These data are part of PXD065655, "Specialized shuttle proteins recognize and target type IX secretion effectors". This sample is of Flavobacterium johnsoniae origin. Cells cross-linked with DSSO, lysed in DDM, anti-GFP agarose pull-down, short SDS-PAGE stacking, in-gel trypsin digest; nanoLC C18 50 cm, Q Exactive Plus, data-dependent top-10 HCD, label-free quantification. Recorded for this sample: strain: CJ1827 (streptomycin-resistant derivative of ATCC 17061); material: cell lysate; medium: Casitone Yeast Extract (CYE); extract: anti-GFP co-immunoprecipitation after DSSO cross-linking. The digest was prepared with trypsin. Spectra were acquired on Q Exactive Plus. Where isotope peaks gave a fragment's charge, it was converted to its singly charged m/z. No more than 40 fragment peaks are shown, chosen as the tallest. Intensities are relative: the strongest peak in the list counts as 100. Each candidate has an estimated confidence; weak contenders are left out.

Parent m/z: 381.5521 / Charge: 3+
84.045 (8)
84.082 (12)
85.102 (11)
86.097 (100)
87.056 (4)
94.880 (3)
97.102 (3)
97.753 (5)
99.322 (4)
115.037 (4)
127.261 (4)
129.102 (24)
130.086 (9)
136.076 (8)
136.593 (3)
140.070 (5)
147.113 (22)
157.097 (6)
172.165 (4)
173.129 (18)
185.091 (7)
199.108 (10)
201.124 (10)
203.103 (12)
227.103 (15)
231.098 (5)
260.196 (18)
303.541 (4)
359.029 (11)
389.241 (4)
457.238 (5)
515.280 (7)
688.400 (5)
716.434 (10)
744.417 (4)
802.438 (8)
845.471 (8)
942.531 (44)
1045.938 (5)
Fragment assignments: 147.113 [y1+ +K]; 260.196 [y2+ +I]; 389.241 [y3+ +E]; 716.434 [y6+ +AQK]; 845.471 [y7+ +E]; 942.531 [y8+ +P]; 515.280 [y9++ +S]; 201.124 [b2+ +LS]; 129.102 [y1-H2O+]; 130.086 [y1-NH3+]; 173.129 [a2+]; 157.097 [internal SP-CO]; 185.091 [internal SP]; 199.108 [internal PE-CO]; 227.103 [internal PE]; 457.238 [internal EAQK]; 84.045 [E-H2O immonium]; 84.082 [K-NH3 immonium]; 86.097 [L/I immonium]
Best candidate: LSPEAQKEIK - 0.99
Monoisotopic mass: 1141.6343 Da
Precursor mass error: +0.2 ppm
Bond coverage: 7 of 9
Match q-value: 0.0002
Source protein: Hypothetical lipoprotein (Fjoh_1921, A5FIL5)
Protein's organism: Flavobacterium johnsoniae
Observed mass: 1141.634 Da
Order taken from the database: A5-K7